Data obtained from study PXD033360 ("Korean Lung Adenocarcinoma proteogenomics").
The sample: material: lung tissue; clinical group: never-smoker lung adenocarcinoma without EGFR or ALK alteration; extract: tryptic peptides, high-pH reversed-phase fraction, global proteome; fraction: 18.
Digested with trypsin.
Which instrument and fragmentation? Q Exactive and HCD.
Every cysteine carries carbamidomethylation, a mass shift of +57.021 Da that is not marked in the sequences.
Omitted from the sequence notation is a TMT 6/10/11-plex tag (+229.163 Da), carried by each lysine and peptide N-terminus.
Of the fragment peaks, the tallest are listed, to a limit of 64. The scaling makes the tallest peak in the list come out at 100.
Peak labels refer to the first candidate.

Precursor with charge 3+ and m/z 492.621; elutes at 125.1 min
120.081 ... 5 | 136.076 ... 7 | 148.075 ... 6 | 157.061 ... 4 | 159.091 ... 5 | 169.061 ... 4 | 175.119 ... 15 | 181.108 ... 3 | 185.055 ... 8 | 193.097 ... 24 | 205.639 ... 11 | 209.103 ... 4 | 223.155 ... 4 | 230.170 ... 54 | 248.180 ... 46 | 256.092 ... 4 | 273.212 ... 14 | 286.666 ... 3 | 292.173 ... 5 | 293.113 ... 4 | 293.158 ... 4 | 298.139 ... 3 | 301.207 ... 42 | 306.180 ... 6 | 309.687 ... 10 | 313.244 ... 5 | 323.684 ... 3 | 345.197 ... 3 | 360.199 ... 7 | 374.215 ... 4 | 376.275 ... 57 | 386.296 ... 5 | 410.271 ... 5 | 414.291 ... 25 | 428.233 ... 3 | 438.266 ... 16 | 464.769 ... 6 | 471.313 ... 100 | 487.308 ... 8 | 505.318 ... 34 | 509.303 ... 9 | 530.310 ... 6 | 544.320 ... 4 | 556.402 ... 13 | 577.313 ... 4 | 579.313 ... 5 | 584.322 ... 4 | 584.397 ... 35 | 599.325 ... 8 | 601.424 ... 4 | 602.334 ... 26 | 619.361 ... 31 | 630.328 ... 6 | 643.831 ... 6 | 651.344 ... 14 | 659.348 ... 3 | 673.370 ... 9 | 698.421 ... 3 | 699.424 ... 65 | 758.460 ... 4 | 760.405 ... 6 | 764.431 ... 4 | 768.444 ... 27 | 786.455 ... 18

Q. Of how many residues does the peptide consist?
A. Length: 10 residues.

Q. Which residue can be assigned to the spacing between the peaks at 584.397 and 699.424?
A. Observed 115.027, residue mass 115.027, matched to aspartate (D).

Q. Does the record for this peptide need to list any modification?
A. No, none to report.

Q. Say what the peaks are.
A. b3 at 471.313; b5 at 699.424; y1 at 376.275; cleaved tag at 230.170; b1 at 301.207; b4 at 584.397; y2 at 505.318; y3 at 619.361; b6-H2O at 768.444; y3-NH3 at 602.334; b2 at 414.291; b6 at 786.455; a1 at 273.212; a4 at 556.402; y4-NH3 at 673.370; y2-H2O at 487.308; y5-NH3 at 760.405; a2 at 386.296; a6 at 758.460

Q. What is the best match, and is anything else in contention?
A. ALGLDSANEK
How sure: 0.99

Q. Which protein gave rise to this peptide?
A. Peptidyl-prolyl cis-trans isomerase FKBP5 (FKBP5, Q13451), residues 343 to 352.